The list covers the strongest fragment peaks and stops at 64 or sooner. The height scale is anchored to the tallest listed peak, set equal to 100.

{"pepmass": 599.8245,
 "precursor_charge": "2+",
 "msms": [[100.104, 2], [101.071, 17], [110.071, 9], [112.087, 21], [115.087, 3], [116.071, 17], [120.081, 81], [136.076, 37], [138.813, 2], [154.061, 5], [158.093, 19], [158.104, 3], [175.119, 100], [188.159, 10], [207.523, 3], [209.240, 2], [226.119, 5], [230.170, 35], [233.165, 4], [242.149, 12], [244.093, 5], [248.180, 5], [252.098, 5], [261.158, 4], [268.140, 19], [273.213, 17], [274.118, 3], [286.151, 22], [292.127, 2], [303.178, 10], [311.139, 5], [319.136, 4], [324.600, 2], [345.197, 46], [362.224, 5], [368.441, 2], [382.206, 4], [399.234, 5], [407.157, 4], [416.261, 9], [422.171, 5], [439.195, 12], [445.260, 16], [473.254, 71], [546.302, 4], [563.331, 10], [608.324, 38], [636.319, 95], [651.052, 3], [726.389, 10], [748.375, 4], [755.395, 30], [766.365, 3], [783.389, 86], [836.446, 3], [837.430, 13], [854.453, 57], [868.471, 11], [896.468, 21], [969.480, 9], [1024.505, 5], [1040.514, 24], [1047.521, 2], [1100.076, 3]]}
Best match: [TMT6plex]-DQYFLQR (99%)
Mods: a TMT 6/10/11-plex tag on the N-terminus; Explained intensity: 82%; Backbone bonds with an ion: 6 of 6; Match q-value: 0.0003; Organism: Homo sapiens; Neutral mass: 1197.634 Da; Order not fixed by the main ion series: none
What each peak is:
- 101.071: immonium Q
- 112.087: immonium R-NH3
- 120.081: immonium F
- 136.076: immonium Y
- 158.093: y1-NH3
- 175.119: y1
- 230.170: intact tag
- 233.165: FL-CO internal
- 242.149: LQ internal
- 261.158: FL internal
- 286.151: y2-NH3
- 292.127: QY internal
- 303.178: y2
- 311.139: YF internal
- 345.197: b1
- 399.234: y3-NH3
- 416.261: y3
- 439.195: QYF internal
- 445.260: a2
- 473.254: b2
- 546.302: y4-NH3
- 563.331: y4
- 608.324: a3
- 636.319: b3
- 726.389: y5
- 755.395: a4
- 766.365: b4-NH3
- 783.389: b4
- 837.430: y6-NH3
- 854.453: y6
- 868.471: a5
- 896.468: b5

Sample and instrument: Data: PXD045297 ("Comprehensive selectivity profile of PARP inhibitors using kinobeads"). Organism of origin: Homo sapiens. Peptides were produced with trypsin as the protease.